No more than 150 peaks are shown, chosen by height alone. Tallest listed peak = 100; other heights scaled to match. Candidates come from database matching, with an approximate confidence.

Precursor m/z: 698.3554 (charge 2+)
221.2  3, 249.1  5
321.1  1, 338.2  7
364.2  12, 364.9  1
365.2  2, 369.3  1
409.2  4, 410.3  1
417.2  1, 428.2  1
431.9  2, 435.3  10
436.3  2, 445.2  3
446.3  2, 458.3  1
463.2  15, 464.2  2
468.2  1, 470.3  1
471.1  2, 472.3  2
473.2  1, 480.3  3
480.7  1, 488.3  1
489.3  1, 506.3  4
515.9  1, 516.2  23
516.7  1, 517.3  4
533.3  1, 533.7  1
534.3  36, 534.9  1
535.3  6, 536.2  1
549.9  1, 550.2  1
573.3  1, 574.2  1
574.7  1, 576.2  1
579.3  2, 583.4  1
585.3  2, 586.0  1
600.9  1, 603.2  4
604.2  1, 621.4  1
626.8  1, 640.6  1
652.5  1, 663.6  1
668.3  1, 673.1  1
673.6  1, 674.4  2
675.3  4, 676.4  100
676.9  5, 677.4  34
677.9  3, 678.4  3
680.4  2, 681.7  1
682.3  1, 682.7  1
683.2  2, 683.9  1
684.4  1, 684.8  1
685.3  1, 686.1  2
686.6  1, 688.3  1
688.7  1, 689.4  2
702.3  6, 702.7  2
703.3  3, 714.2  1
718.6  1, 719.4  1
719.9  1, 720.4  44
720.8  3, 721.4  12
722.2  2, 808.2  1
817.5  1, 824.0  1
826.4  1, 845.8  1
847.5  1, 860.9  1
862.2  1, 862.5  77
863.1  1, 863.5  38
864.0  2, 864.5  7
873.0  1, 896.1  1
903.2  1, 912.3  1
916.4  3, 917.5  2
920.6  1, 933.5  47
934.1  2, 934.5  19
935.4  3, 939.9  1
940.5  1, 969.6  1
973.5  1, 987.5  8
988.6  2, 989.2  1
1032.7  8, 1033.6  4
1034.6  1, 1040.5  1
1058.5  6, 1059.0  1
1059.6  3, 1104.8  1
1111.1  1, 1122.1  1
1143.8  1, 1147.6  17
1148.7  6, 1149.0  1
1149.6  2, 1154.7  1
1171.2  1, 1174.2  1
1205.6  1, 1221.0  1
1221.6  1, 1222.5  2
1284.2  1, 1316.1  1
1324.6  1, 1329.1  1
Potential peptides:
1. TFDVAWPVAAYR (prob. 0.99)
Molecular formula: C67H94N16O17; Calculated monoisotopic mass: 1394.6983 Da; Error: -1.5 ppm; Explained intensity: 62%; Protein's organism: Bifidobacterium longum; Observed mass: 1394.696 Da
Explained peaks: 338.2 y2; 409.2 y3; 480.3 y4; 676.4 y6; 862.5 y7; 933.5 y8; 1032.7 y9; 1147.6 y10; 249.1 b2; 364.2 b3; 463.2 b4; 534.3 b5; 720.4 b6; 987.5 b9; 1058.5 b10; 445.2 b4-H2O; 516.2 b5-H2O; 702.3 b6-H2O; 221.2 a2; 435.3 a4; 506.3 a5; 410.3 y3 iso1; 464.2 b4 iso1; 988.6 b9 iso1; 1033.6 y9 iso1; 1148.7 y10 iso1

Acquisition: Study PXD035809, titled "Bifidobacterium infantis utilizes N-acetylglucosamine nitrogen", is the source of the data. Species in the dataset: Bifidobacterium longum subsp. infantis and Bifidobacterium longum subsp. infantis ATCC 15697 = JCM 1222 = DSM 20088. Experimental condition: strain: ATCC 15697 (UMA 272); material: cells; medium: modified MRS with L-cysteine 0.03% only; time: mid-exponential phase. Peptides were generated by digestion with trypsin. Spectra were acquired on Orbitrap Fusion. Fragments were measured at unit resolution, so match them within 0.5 m/z.